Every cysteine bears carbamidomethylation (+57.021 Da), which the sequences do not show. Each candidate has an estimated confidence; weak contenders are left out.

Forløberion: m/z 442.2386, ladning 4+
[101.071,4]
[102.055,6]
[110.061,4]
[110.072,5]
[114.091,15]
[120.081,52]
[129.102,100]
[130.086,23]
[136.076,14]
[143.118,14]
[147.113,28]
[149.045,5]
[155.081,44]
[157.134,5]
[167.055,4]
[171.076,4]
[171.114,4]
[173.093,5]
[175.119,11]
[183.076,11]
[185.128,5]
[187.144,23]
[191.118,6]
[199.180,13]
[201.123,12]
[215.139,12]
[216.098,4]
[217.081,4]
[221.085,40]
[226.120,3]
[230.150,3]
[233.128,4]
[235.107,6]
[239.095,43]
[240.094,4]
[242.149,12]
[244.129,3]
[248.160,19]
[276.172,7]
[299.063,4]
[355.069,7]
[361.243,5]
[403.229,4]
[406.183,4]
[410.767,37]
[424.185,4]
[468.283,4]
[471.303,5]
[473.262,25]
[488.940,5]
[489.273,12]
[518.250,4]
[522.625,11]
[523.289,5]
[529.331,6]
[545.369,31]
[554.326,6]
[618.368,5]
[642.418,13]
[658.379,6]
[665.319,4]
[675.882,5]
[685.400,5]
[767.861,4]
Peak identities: 102.055 = a1, 120.081 = imm. F, 129.102 = y1-H2O, 130.086 = y1-NH3, 147.113 = y1, 173.093 = a2, 183.076 = b2-H2O, 230.150 = y2-H2O, 248.160 = y2, 361.243 = y3, 410.767 = y7²⁺, 468.283 = y8²⁺, 488.940 = y13³⁺, 522.625 = y14³⁺, 545.369 = y5, 554.326 = y10²⁺, 618.368 = y11²⁺, 675.882 = y12²⁺
ID: EATNDKATDFKAILTK
Estimated probability: 0.99
PTMs: none
Elemental formula: C77H128N20O27
Intensity explained: 44%
Backbone bonds with an ion: 11 of 15
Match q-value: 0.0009
Observed mass: 1764.925 Da

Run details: Proteins were subjected to digestion with trypsin. For these measurements the instrument was Q Exactive HF and fragmentation was done by HCD.